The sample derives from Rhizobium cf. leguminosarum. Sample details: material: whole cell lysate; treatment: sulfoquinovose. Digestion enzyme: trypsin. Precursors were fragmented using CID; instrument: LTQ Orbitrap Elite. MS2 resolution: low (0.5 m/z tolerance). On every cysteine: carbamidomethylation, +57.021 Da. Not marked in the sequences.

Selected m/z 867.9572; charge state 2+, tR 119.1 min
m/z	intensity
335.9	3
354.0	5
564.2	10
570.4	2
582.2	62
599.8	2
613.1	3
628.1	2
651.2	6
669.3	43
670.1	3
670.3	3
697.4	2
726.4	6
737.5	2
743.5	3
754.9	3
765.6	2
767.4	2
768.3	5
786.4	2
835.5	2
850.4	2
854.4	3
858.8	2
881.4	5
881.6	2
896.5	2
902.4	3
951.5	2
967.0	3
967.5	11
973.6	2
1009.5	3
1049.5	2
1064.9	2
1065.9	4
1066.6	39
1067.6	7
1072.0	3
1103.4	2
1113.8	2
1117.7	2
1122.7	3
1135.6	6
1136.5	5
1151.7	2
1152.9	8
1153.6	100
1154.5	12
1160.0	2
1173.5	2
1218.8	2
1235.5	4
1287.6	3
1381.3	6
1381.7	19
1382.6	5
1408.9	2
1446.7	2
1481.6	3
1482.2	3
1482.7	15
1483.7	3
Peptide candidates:
1. DAAEILIQLVSPMTPH (confidence 99%)
Modified residues: none | Elemental formula: C77H127N19O24S | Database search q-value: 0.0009
Matched peaks:
354.0 → y3 +TPH
582.2 → y5 +PM
669.3 → y6 +S
768.3 → y7 +V
881.4 → y8 +L
1009.5 → y9 +Q
1122.7 → y10 +I
613.1 → b6
726.4 → b7 +I
854.4 → b8 +Q
967.5 → b9 +L
1066.6 → b10 +V
1153.6 → b11 +S
1381.7 → b13 +PM
1482.7 → b14 +T
564.2 → y5-H2O
651.2 → y6-H2O
1049.5 → b10-NH3
1135.6 → b11-H2O
670.1 → y6 iso1
1067.6 → b10 iso1
1154.5 → b11 iso1
1382.6 → b13 iso1
1483.7 → b14 iso1